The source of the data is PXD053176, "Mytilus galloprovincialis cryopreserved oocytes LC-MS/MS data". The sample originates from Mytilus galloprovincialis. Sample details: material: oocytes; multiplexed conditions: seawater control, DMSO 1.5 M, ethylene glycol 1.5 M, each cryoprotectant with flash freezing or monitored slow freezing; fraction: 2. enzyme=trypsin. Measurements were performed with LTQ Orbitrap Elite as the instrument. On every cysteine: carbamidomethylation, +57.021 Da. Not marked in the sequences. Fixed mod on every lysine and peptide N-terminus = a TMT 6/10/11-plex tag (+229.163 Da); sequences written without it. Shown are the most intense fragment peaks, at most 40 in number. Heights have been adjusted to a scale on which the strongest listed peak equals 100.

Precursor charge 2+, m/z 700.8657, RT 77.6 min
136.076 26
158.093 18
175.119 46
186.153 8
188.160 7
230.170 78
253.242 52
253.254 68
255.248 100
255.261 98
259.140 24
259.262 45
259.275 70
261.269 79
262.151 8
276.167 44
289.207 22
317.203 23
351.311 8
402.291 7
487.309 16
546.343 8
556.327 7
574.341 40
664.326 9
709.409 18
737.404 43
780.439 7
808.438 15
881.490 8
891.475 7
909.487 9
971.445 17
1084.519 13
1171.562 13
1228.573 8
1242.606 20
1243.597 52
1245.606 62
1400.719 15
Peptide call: SLGSYATSETR
Chance of being right: 99%
PTMs: only the fixed ones
Chemical formula: C56[13C]4H98N15[15N]O22
Theoretical neutral mass: 1399.7146 Da
Error: +1.6 ppm
Backbone bonds with an ion: 9 of 10
Species: Mytilus galloprovincialis
Observed mass: 1399.717 Da
Identified fragments: cleaved tag 230.170, y1 175.119, y2 276.167, b5 737.404, b4 574.341, immonium Y 136.076, y2-17 259.140, b1 317.203, a1 289.207, y1-17 158.093, a5 709.409, y9 971.445, b3 487.309, b6 808.438, precursor 1400.719, y10 1084.519, y6 664.326, b7 909.487, a4 546.343, a7 881.490, a2 402.291, b7-18 891.475, b4-18 556.327